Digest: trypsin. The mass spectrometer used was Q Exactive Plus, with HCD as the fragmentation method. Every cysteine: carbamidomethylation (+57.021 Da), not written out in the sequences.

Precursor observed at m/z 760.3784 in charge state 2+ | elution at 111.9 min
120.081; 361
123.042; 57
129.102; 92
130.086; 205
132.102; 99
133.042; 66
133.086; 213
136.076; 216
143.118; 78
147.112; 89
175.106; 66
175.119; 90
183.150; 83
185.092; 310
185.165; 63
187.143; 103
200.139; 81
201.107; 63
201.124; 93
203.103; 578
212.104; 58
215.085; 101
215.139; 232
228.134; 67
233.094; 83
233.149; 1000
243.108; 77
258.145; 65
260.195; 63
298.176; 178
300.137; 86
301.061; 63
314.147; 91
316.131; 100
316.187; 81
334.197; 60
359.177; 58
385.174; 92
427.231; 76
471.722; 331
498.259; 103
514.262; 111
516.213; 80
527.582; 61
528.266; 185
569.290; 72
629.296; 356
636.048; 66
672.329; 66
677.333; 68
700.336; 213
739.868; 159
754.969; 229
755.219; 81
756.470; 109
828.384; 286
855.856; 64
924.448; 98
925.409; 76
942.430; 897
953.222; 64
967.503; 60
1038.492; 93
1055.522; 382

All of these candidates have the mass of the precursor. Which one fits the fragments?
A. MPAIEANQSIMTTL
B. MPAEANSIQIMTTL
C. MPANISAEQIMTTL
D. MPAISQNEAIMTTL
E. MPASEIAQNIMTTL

Selected: E, MPASEIAQNIMTTL.

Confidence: 0.99
Annotated peaks: 233.149 is y2 | 942.430 is b9 | 203.103 is int TT | 1055.522 is b10 | 629.296 is b6 | 185.092 is int TT-H2O | 828.384 is b8 | 215.139 is y2-H2O | 700.336 is b7 | 498.259 is int PASEI | 215.085 is int MT-H2O | 132.102 is y1 | 1038.492 is b10-NH3 | 385.174 is int PASE | 314.147 is int AQN | 300.137 is b3 | 233.094 is int MT | 316.187 is y3-H2O | 200.139 is int NI-CO | 516.213 is b5 | 243.108 is int QN | 427.231 is int IAQN | 925.409 is b9-NH3 | 569.290 is int PASEIA | 228.134 is int NI | 175.106 is int TT-CO | 201.107 is a2 | 334.197 is y3